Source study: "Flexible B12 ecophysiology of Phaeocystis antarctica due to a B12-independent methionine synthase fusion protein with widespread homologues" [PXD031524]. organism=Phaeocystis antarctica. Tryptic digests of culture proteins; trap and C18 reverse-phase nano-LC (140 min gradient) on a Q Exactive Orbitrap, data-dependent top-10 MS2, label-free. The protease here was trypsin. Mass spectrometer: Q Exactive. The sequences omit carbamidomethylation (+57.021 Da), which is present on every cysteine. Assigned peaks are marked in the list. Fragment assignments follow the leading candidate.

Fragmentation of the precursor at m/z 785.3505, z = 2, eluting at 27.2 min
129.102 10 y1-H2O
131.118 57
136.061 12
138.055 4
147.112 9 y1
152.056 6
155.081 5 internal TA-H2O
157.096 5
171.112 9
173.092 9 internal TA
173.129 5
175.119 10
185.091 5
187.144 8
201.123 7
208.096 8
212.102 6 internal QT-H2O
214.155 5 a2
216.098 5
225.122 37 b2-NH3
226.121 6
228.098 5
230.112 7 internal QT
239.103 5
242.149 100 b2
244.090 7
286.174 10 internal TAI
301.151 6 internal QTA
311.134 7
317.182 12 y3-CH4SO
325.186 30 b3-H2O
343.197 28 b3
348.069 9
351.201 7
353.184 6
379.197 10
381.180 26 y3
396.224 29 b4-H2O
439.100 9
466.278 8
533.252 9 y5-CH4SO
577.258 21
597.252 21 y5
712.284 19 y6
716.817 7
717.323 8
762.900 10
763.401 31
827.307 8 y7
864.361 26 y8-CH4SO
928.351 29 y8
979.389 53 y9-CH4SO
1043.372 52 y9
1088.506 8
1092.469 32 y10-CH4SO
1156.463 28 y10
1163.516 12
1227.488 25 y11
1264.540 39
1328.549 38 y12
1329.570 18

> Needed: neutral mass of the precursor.
Neutral mass: 1568.686 Da; formula: (m/z − 1.00728) × 2.

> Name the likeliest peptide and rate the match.
LQTAIDTDDTDSM(ox)K (very high)

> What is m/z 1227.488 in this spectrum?
m/z 1227.488 represents y11, namely the last 11 residues (AIDTDDTDSMK), charge 1+.

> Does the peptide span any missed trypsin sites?
No missed cleavages.